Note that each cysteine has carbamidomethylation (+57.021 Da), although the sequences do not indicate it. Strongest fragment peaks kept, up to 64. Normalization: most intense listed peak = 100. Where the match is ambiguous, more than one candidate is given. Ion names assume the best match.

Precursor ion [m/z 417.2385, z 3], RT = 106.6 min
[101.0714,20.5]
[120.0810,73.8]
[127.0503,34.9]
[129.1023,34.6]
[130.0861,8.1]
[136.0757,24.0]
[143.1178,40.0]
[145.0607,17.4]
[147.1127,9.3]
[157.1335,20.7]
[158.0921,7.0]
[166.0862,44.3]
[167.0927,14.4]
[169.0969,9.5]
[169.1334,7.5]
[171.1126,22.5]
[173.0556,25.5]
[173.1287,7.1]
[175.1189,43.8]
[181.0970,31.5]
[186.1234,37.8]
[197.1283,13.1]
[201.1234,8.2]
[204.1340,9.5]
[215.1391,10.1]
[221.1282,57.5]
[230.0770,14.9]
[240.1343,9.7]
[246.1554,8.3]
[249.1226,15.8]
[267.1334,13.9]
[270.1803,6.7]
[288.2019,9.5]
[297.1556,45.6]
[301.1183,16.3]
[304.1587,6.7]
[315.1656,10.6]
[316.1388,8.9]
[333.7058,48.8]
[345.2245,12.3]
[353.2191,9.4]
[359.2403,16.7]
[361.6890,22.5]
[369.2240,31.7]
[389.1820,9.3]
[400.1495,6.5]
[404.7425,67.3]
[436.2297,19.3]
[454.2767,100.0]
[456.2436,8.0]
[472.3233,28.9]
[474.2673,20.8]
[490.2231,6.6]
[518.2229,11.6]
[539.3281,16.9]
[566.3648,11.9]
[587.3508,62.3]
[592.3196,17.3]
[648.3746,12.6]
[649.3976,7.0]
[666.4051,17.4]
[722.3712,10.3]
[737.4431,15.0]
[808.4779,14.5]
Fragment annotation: y1 +R (175.1189), y2 +I (288.2019), y3 +A (359.2403), y6 +VAH (666.4051), y6^2 (333.7058), y7 +A (737.4431), y7^2 (369.2240), y9^2 +LG (454.2767), b4 (456.2436), y1-NH3 (158.0921), a3 (315.1656)
Sequence: LNDLGAVAHAIR
Conf.: near certain, 99%
Elemental formula: C54H92N18O16
Calculated mass: 1248.6939 Da

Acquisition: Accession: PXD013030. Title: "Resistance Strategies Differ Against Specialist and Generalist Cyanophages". Sample conditions: organism: Synechococcus; treatment: cyanophage infection. enzyme=trypsin. Instrument: Q Exactive (fragmentation by HCD).